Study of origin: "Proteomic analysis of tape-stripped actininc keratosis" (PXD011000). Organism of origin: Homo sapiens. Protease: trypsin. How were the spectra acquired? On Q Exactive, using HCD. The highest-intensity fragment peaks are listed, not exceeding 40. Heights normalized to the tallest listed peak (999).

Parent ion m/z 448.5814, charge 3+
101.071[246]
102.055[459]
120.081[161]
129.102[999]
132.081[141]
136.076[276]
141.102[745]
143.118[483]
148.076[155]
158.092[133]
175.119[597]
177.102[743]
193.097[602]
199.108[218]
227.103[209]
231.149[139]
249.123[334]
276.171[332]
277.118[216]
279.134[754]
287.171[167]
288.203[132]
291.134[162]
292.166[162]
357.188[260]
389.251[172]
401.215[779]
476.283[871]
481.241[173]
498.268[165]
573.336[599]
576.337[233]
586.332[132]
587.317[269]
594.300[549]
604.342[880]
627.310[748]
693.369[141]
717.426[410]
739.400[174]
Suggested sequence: (cam)-KTNPEIQSTLR
Probability: 60%
Explained peaks:
101.071[246] imm Q
102.055[459] imm E
120.081[161] none
129.102[999] none
132.081[141] none
136.076[276] none
141.102[745] none
143.118[483] none
148.076[155] none
158.092[133] y1-NH3
175.119[597] y1
177.102[743] none
193.097[602] none
199.108[218] none
227.103[209] none
231.149[139] none
249.123[334] none
276.171[332] none
277.118[216] none
279.134[754] none
287.171[167] b2
288.203[132] y2
291.134[162] none
292.166[162] none
357.188[260] none
389.251[172] y3
401.215[779] b3
476.283[871] y4
481.241[173] b4-NH3
498.268[165] b4
573.336[599] none
576.337[233] none
586.332[132] y5-H2O
587.317[269] y5-NH3
594.300[549] none
604.342[880] y5
627.310[748] b5
693.369[141] none
717.426[410] y6
739.400[174] none